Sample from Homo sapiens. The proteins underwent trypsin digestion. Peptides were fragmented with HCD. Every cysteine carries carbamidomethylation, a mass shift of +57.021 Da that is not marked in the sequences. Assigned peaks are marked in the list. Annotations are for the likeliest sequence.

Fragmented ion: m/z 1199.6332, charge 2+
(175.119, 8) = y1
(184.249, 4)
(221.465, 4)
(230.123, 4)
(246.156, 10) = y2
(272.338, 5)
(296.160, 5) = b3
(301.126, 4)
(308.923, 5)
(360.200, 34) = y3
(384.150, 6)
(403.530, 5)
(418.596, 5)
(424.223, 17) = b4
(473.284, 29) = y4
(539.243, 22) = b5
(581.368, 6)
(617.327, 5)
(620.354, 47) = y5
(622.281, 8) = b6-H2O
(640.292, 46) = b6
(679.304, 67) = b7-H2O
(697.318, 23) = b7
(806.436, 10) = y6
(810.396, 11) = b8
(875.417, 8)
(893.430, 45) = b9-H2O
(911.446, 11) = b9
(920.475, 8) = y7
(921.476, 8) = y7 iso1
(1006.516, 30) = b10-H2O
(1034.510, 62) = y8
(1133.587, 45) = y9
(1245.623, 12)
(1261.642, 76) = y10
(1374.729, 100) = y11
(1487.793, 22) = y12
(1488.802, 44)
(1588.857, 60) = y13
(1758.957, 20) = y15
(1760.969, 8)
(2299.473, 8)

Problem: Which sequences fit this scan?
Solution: [Gln->pyro-Glu]-QLAQDTGLTILQVNNWFINAR, confident, 99%

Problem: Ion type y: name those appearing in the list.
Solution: y1, y2, y3, y4, y5, y6, y7, y8, y9, y10, y11, y12, y13 and y15.

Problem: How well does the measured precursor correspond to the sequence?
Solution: Calculation gives m/z 1199.6293, hence an error of +3.2 ppm.